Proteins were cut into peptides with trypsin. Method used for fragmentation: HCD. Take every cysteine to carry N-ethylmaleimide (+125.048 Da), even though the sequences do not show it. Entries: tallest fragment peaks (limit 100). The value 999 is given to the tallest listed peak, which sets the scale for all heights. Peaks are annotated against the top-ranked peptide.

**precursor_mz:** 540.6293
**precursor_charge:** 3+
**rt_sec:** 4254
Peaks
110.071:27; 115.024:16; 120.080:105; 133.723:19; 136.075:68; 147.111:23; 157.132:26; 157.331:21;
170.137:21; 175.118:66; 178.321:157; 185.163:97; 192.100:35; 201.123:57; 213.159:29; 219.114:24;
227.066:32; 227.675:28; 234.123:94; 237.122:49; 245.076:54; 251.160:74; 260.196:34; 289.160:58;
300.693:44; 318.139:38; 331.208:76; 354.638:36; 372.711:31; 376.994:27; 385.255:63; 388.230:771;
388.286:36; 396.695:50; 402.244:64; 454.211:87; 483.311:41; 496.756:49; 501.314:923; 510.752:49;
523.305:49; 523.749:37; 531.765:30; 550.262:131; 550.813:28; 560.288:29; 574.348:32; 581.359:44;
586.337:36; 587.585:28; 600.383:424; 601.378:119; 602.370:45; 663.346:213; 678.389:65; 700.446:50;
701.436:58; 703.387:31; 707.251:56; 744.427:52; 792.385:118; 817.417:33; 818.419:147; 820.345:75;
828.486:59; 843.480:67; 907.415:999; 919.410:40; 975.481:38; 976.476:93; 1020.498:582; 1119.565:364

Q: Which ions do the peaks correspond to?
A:
136.075: immonium Y
185.163: internal IV-CO
213.159: internal IV
227.066: internal ED-H2O
245.076: internal ED
251.160: y5(2+)
300.693: y6(2+)
331.208: y3
388.230: y4
396.695: b6(2+)
454.211: b7(2+)
501.314: y5
510.752: b8(2+)
550.262: b4
560.288: b9(2+)
600.383: y6
663.346: b5
792.385: b6
828.486: y8
907.415: b7
1020.498: b8
1119.565: b9

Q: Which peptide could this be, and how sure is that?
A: RYTEIEDIVIGGRV, 99%

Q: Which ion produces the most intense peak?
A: For m/z 907.415, the assignment is b7: the first 7 residues (RYTEIED), charge 1+.

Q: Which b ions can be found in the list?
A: b4, b5, b6, b7, b8 and b9.